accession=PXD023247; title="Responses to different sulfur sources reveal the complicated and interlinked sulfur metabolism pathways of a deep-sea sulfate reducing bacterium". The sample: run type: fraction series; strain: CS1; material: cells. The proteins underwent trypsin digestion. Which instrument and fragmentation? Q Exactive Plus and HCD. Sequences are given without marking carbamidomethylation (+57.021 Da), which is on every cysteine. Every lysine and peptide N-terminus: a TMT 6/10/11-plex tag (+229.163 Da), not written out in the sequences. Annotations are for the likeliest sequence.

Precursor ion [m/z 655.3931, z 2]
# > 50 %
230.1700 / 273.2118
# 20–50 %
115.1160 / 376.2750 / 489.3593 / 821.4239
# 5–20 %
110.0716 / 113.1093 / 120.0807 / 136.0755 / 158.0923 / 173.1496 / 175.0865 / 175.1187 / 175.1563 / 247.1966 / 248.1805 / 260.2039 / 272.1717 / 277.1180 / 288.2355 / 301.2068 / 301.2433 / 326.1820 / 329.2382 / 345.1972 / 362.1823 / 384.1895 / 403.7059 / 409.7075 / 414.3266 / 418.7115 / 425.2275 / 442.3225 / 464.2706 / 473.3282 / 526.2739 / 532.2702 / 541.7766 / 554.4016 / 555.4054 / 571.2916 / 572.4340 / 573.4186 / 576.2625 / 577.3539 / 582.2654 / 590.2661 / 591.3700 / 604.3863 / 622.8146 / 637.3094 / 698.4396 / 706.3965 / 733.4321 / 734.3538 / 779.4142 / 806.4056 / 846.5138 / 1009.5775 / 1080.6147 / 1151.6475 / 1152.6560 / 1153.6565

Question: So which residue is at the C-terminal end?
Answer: Lysine, symbol K.

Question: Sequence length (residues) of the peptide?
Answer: 7 residues.

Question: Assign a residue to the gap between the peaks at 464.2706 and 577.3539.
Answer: Observed difference: 113.0833. Matching residue: leucine or isoleucine (L/I). Residue mass: 113.0841.

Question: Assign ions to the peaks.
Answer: y1 +K at 376.2750; y2 +L at 489.3593; y3 +D at 604.3863; y4 +E at 733.4321; y5 +I at 846.5138; y6 +Y at 1009.5775; b1 +A at 301.2068; b2 +Y at 464.2706; b3 +I at 577.3539; b4 +E at 706.3965; b5 +D at 821.4239; a1 at 273.2118; Imm-Y at 136.0755; tag ion at 230.1700

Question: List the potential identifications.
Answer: AYIEDLK (near certain)

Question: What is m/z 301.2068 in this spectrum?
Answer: At m/z 301.2068: b1, corresponding to the first residue (A), charge 1+.

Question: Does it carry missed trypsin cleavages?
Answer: No missed cleavages.